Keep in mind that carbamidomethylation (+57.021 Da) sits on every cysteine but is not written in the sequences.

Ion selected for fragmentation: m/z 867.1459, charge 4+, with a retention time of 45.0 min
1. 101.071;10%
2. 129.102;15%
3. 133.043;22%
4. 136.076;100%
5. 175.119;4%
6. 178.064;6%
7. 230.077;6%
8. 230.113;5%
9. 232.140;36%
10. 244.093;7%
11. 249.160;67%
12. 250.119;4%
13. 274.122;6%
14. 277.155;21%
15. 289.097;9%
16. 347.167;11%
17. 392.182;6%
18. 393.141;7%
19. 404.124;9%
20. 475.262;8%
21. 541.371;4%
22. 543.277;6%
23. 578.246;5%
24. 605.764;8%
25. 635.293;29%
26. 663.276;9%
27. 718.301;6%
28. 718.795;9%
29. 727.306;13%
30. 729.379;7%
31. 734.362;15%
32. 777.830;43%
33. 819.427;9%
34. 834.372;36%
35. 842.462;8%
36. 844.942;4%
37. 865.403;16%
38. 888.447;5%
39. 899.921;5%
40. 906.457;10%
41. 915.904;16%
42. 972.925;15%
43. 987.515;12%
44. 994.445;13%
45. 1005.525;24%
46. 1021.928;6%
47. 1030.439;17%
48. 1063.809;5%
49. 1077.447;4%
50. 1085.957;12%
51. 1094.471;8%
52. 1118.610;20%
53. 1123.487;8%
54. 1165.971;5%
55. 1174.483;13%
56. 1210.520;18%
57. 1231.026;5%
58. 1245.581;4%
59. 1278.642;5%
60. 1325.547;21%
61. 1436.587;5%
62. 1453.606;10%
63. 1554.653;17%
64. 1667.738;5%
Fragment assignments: y1 = 175.119, y2 = 232.140, y3 = 347.167, y4 = 475.262, y5 = 635.293, y6 = 734.362, y7 = 865.403, y8 = 994.445, y9 = 1123.487, y10 = 1210.520, y10(2+) = 605.764, y11 = 1325.547, y11(2+) = 663.276, y12 = 1453.606, y12(2+) = 727.306, y13 = 1554.653, y13(2+) = 777.830, y14 = 1667.738, y14(2+) = 834.372, y15(2+) = 915.904, y16(2+) = 972.925, y17(2+) = 1030.439, y18(2+) = 1094.471, y19(2+) = 1174.483, y20(2+) = 1231.026, y27(3+) = 1063.809, b2 = 277.155, b3 = 392.182, b5 = 578.246, b7 = 819.427, b8 = 906.457, b9 = 1005.525, b10 = 1118.610, b11 = 1278.642, b15(2+) = 899.921, y12-NH3 = 1436.587, y12-H2O(2+) = 718.301, y12-NH3(2+) = 718.795, y17-NH3(2+) = 1021.928, y18-NH3(2+) = 1085.957, y19-NH3(2+) = 1165.971, b8-H2O = 888.447, b9-H2O = 987.515, a2 = 249.160, int. DN = 230.077, int. TQ = 230.113, int. QD = 244.093, int. LC = 274.122, int. CQ = 289.097, int. DNY = 393.141, int. CQD = 404.124, immonium Q = 101.071, immonium C(cam) = 133.043, immonium Y = 136.076
First choice: YLDGEKLSVLCQDNYLTQDSEEMVCKDGR - 99%
Elemental formula: C144H229N39O54S3; Precursor mass error: +0.3 ppm; Intensity explained: 93%; Bond coverage: 25 of 28; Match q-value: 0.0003; Protein: Complement factor H (Cfh, P06909); Measured neutral mass: 3464.554 Da; Order not shown by the fragments: Y1-L2, G4-E5, K6-L7

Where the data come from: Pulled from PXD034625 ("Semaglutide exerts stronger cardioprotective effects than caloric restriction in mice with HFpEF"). The sample material stems from Mus musculus. Sample details: material: blood plasma. The protein sample was treated with trypsin for digestion. Frag. method: HCD.